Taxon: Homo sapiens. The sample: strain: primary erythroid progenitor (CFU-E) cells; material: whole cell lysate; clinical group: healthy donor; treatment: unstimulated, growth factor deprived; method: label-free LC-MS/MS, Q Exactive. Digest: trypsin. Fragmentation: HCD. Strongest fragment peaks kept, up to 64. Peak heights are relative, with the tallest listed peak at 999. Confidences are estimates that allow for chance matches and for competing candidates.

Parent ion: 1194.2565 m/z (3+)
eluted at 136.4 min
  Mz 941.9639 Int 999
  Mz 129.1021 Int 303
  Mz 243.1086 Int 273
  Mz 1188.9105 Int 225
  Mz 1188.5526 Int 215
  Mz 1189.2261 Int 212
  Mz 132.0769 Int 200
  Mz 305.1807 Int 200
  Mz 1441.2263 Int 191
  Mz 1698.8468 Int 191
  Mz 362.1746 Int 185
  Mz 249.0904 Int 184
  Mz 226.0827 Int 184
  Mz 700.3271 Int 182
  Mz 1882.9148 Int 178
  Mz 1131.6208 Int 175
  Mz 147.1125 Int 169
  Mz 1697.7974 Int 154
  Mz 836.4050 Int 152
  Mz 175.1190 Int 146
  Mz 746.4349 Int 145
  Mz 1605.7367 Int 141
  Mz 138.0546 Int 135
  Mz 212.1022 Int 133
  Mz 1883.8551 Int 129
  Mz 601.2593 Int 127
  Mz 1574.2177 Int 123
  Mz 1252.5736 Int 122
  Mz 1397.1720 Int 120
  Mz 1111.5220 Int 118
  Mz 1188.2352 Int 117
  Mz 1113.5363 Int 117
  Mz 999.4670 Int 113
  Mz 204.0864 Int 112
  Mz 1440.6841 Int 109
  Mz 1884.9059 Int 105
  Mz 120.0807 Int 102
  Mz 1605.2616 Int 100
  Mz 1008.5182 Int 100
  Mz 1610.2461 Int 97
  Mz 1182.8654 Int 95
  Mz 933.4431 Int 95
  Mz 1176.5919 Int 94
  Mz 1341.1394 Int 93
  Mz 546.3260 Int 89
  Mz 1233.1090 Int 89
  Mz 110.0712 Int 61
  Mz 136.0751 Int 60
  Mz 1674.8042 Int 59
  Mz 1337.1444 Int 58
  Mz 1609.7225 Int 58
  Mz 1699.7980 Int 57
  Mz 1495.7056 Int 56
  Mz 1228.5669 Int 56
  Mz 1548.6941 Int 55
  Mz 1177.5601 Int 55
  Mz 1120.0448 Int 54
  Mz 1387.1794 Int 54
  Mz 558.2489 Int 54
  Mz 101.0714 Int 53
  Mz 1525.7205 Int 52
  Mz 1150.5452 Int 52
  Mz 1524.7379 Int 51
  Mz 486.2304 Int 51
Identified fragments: 101.0714 -> imm(Q), 120.0807 -> imm(F), 129.1021 -> y1-H2O+, 147.1125 -> y1+, 212.1022 -> PN internal, 226.0827 -> b2-NH3+, 243.1086 -> b2+, 305.1807 -> y3+, 486.2304 -> b4+, 546.3260 -> y5+, 558.2489 -> b10++, 601.2593 -> b5+, 700.3271 -> b6+, 746.4349 -> y7+, 836.4050 -> y15++, 933.4431 -> y17-NH3++, 941.9639 -> y17++, 999.4670 -> y18++, 1008.5182 -> y9+, 1111.5220 -> y20-NH3++, 1120.0448 -> y20++, 1176.5919 -> y21++, 1188.2352 -> prec-NH3+++, 1228.5669 -> b11+, 1233.1090 -> y22++, 1524.7379 -> y14+, 1605.2616 -> y29++, 1882.9148 -> y17+
Candidate: NQKDDVAQTDLLQIDPNFGSKEDFDSLLQSAK picked at isotope +1
Estimated probability: 90%
Mods: none
Calculated mass: 3578.7377 Da
Source protein: Amino acid transporter heavy chain SLC3A2 (SLC3A2, P08195)
Species: Homo sapiens
Order not shown by the fragments: N1-Q2, A7-D10, Q13-I14, P16-N17, G19-D23, F24-D25, S26-L27, L28-Q29, S30-A31